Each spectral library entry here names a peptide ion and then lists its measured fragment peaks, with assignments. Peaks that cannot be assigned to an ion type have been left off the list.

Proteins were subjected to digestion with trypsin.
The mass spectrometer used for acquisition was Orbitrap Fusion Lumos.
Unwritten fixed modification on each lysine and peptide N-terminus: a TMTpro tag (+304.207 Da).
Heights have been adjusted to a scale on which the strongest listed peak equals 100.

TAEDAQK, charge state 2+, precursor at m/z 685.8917
305.216 34 tag ion
378.268 11 a1
406.262 40 b1
451.320 100 y1
477.299 21 b2
579.378 24 y2
606.342 25 b3
633.391 13 y3-NH3
650.417 87 y3
676.888 60 precursor-H2O^2
677.381 12 precursor-NH3^2
721.369 92 b4
765.441 36 y4
792.409 37 b5
894.486 17 y5
920.466 49 b6
965.518 22 y6
Confidence in the match: 99%

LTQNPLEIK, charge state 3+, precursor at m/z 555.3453
305.214 26 tag ion
340.187 10 internal PLE
418.299 31 b1
451.320 72 y1
519.346 20 b2
564.404 43 y2
619.411 3 a3
629.388 3 b3-H2O
647.405 38 b3
675.438 14 y3-H2O
693.447 43 y3
733.451 10 a4
744.421 8 b4-NH3
761.448 100 b4
903.581 8 y5
Confidence in the match: 99%

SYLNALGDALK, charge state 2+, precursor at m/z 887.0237
305.214 24 tag ion
364.252 5 a1
392.246 51 b1
451.319 100 y1
527.314 18 a2
537.298 12 b2-H2O
555.309 59 b2
564.403 42 y2
635.440 94 y3
640.397 17 a3
668.393 51 b3
750.468 25 y4
754.439 8 a4
782.434 68 b4
807.488 85 y5
825.475 14 a5
853.472 90 b5
878.015 23 precursor-H2O^2
878.507 30 precursor-NH3^2
920.571 49 y6
938.563 15 a6
966.556 63 b6
991.610 23 y7
1023.577 13 b7
1105.651 42 y8
1121.580 10 b8-NH3
1138.603 70 b8
1209.640 46 b9
1218.739 19 y9
1322.724 33 b10
1381.797 10 y10
Confidence in the match: 99%

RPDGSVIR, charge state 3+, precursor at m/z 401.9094
112.087 5 R-NH3 immonium
175.119 34 y1
213.087 3 internal PD
226.118 6 internal GSV-H2O
231.161 7 b1^2
244.129 6 internal GSV
271.176 15 y2-NH3
288.202 7 y2
305.215 3 tag ion
337.201 100 b3^2
372.206 6 y7^2
387.271 4 y3
409.228 11 b5^2
458.763 20 b6^2
474.304 6 y4
531.324 98 y5
628.339 4 y6-H2O
646.350 15 y6
725.392 4 y7-H2O
743.404 46 y7
817.445 1 b5
888.521 2 a6
916.513 2 b6
Confidence in the match: 99%